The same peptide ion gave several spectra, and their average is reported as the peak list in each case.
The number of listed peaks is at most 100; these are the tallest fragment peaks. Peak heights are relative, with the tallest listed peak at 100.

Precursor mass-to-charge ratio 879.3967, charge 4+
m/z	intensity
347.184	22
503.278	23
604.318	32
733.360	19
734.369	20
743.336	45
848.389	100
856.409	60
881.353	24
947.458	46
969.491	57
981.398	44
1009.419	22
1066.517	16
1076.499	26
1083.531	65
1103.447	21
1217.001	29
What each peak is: 347.184 (y(3)); 503.278 (y(5)); 604.318 (y(6)); 733.360 (y(7)); 743.336 (b(7)); 848.389 (y(8)); 856.409 (b(8)); 947.458 (y(9)); 969.491 (b(9)); 1009.419 (y(19) 2+); 1066.517 (b(10)-NH3); 1076.499 (y(10)); 1083.531 (b(10)); 1103.447 (y(21) 2+)
Call: APDLSQMILNPETSGPGQEDNDEEVDETGVEAK
Posterior probability: 90%
Modifications: none; Chemical formula: C144H228N38O62S; Matched intensity: 82%

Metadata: Biological source: Zea mays. Fragmentation | CID.